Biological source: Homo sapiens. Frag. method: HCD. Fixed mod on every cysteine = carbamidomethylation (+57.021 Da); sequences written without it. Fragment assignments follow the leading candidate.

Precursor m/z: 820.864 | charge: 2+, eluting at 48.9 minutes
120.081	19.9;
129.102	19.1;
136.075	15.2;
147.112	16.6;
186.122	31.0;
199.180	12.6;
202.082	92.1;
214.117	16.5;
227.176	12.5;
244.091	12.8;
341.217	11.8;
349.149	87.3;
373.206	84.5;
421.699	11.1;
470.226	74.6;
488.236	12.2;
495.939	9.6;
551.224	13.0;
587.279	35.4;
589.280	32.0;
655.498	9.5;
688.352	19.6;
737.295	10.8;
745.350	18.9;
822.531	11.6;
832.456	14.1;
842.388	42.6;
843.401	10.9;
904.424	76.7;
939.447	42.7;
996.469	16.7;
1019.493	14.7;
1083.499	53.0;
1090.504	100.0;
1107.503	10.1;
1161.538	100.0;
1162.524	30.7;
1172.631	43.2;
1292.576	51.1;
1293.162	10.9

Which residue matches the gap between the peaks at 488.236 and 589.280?
Gap of 101.044 observed, consistent with residue mass 101.048 for threonine (T).

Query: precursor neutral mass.
The calculation (m/z − 1.00728) × 2 returns 1639.713 Da.

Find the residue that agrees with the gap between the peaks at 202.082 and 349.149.
Measured gap 147.067 versus residue mass 147.068: a match to phenylalanine (F).

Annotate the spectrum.
147.112 [y1 +K] | 373.206 [y3 +PE] | 488.236 [y4 +D] | 589.280 [y5 +T] | 688.352 [y6 +V] | 904.424 [y8 +SE] | 1090.504 [y9 +W] | 1161.538 [y10 +A] | 1292.576 [y11 +M] | 202.082 [b2 +SN] | 349.149 [b3 +F] | 551.224 [b5 +MA] | 129.102 [y1-H2O] | 470.226 [y4-H2O] | 120.081 [immonium F]

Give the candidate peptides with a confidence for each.
SNFMAWSEVTDPEK (99%)

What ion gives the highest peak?
It is y10 at m/z 1161.538: the last 10 residues (AWSEVTDPEK), charge 1+.

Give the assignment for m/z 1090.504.
m/z 1090.504 represents y9, namely the last 9 residues (WSEVTDPEK), charge 1+.

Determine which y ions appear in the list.
y1, y3, y4, y5, y6, y8, y9, y10 and y11.